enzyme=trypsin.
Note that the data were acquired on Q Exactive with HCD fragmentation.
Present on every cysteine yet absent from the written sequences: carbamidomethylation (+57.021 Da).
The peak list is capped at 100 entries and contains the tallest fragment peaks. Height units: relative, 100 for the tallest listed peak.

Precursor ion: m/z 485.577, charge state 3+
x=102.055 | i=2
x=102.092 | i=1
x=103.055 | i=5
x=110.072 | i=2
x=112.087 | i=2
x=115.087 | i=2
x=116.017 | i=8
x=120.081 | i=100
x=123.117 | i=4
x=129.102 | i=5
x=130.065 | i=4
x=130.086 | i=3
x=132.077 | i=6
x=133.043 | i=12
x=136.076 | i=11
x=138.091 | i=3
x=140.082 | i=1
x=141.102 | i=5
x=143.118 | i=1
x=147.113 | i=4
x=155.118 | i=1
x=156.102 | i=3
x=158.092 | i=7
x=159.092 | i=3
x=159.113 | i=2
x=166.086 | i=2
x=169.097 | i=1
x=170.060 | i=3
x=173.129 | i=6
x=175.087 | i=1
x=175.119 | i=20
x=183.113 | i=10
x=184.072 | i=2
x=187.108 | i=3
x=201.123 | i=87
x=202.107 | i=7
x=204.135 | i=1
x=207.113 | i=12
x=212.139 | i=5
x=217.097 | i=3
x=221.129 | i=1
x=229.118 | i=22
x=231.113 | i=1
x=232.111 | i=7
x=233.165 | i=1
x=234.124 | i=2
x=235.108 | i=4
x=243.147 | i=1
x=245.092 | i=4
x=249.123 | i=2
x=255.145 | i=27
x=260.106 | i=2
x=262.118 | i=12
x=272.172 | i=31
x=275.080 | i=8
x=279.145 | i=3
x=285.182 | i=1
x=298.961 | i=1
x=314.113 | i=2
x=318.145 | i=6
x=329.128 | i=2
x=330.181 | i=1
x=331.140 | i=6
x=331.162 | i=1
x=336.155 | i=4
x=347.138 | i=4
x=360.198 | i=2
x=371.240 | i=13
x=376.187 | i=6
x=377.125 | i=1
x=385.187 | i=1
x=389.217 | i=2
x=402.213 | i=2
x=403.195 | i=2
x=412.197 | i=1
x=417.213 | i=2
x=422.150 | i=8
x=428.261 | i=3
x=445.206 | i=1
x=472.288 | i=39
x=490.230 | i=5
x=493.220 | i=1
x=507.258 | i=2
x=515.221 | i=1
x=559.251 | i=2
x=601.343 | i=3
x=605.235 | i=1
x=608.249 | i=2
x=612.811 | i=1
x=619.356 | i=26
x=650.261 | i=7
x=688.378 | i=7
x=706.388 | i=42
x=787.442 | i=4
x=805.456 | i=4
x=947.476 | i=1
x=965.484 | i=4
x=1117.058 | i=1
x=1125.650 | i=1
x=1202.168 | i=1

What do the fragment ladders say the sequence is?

Given a precursor m/z of 485.577 and a charge of 3+, the neutral mass equals 1453.709 Da.

From the C-terminus, the y series, with water plus one proton (19.018) as its origin:
y1 175.119: +156.101 = R
y2 272.172: +97.053 = P
y3 371.240: +99.068 = V
y4 472.288: +101.048 = T
y5 619.356: +147.068 = F
y6 706.388: +87.032 = S
y7 805.456: +99.068 = V
y8 965.484: +160.028 = C(+57.02)
From the final y ion to the whole peptide (MH+): 489.23 = an unassigned stretch

b ladder, read from the N-terminal end, beginning with a proton (1.007):
b2 229.118: +228.111 = a gap that could be D + L/I, or E + V, or M + P
b3 376.187: +147.069 = F
b4 490.230: +114.043 = N
b5 650.261: +160.031 = C(+57.02)

Combined: [228.111]FNCVSFTVPR. These steps give only the mass of each gap.

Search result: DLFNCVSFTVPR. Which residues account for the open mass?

The gap of 228.111 is DL, calculated 228.111.
The whole peptide comes to 1453.702 Da, against 1453.709 measured.

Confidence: 99%
Fragment annotation: 112.087 [immonium R-NH3], 120.081 [immonium F], 133.043 [immonium C(cam)], 158.092 [y1-NH3], 159.113 [internal-VS-CO], 169.097 [internal-VS-H2O], 175.119 [y1], 187.108 [internal-VS], 201.123 [a2], 207.113 [internal-SF-CO], 217.097 [internal-SF-H2O], 221.129 [internal-FT-CO], 229.118 [b2], 231.113 [internal-FT-H2O], 232.111 [internal-CV-CO], 234.124 [internal-FN-CO], 235.108 [internal-SF], 249.123 [internal-FT], 255.145 [y2-NH3], 260.106 [internal-CV], 262.118 [internal-FN], 272.172 [y2], 275.080 [internal-NC], 318.145 [internal-SFT-H2O], 329.128 [internal-CVS-H2O], 336.155 [internal-SFT], 347.138 [internal-CVS], 371.240 [y3], 376.187 [b3], 422.150 [internal-FNC], 472.288 [y4], 490.230 [b4], 601.343 [y5-H2O], 619.356 [y5], 650.261 [b5], 688.378 [y6-H2O], 706.388 [y6], 787.442 [y7-H2O], 805.456 [y7], 947.476 [y8-H2O], 965.484 [y8]